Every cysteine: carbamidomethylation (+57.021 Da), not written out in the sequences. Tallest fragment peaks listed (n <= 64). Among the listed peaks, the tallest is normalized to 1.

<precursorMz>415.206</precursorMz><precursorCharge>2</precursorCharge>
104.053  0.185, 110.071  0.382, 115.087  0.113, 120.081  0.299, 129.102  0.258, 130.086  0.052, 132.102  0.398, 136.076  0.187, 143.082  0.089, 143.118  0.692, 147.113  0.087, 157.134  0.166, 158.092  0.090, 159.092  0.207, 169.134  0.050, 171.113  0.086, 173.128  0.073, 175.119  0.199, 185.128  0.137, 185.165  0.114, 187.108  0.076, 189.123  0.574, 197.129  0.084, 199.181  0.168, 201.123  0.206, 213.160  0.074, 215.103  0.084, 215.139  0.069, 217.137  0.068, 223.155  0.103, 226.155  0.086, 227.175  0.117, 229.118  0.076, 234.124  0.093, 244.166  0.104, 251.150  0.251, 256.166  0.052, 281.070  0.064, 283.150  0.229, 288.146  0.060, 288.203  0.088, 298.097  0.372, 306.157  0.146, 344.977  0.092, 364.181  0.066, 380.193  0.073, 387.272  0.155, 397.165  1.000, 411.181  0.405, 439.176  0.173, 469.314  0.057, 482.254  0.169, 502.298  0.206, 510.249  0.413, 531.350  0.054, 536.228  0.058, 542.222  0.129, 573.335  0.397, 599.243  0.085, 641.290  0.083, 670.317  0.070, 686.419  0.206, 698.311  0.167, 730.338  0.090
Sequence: VCHLMGI - 95%
Modified residues: only the fixed ones | Elemental formula: C35H60N10O9S2 | Intensity explained: 37% | Termini: one end was not made by the enzyme | Order not fixed by the main ion series: C2-H3
Peaks accounted for:
* 104.053 = imm(M)
* 110.071 = imm(H)
* 132.102 = y1+
* 171.113 = y2-H2O+
* 189.123 = y2+
* 397.165 = b3+
* 411.181 = internal CHL
* 482.254 = a4+
* 510.249 = b4+
* 542.222 = internal CHLM
* 641.290 = b5+
* 670.317 = a6+
* 698.311 = b6+
* 730.338 = y6+

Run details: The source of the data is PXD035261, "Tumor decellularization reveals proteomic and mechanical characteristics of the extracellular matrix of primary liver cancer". Organism of origin: Homo sapiens. Digestion enzyme: trypsin. MS2 spectra: HCD, acquired on Orbitrap Fusion Lumos.